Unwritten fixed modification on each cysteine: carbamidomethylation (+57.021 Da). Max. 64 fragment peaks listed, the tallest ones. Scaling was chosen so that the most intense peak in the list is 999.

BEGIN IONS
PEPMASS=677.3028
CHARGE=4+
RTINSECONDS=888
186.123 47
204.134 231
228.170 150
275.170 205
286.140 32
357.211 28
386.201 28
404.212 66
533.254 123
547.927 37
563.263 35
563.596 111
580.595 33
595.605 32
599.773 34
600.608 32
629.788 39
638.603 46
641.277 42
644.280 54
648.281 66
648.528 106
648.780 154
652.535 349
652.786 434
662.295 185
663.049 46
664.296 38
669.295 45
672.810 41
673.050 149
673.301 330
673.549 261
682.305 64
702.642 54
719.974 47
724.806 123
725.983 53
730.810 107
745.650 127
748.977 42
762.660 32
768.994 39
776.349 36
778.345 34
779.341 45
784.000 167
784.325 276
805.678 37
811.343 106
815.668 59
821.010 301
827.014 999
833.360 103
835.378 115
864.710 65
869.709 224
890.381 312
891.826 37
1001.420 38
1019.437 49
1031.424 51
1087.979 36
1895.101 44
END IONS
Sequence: VKEDEKEREDGKEDEGGNEEEAGK [99%]
PTMs: none | Share of listed intensity explained: 68% | Bond coverage: 14 of 23 | Protein match: High mobility group nucleosome-binding domain-containing protein 5 (HMGN5, P82970) | Species: Homo sapiens | Precursor neutral mass: 2705.182 Da | Order taken from the database: K6-D10, G11-D14, G17-N18, G23-K24
Matched peaks:
* 186.123 = y2-H2O
* 204.134 = y2
* 228.170 = b2
* 275.170 = y3
* 357.211 = b3
* 386.201 = y4-H2O
* 404.212 = y4
* 533.254 = y5
* 563.263 = b14+++
* 652.535 = y23++++
* 652.786 = y23++++ iso1
* 662.295 = y6
* 673.050 = precursor-NH3++++
* 673.301 = precursor-NH3++++ iso1
* 673.549 = precursor-NH3++++ iso2
* 682.305 = b18+++
* 702.642 = y19+++
* 724.806 = y14++
* 745.650 = y20+++
* 784.000 = y21+++
* 811.343 = b21+++
* 827.014 = y22+++
* 833.360 = y8
* 835.378 = b14-H2O++
* 869.709 = y23+++
* 890.381 = y9
* 1001.420 = y10-H2O

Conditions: Sample species: Homo sapiens. Recorded for this sample: strain: K562; treatment: none (nuclear proteome); extract: nuclear extract, FASP digest; method: label-free, UPS2 spike-in. Protease: trypsin. Fragmentation was carried out by HCD.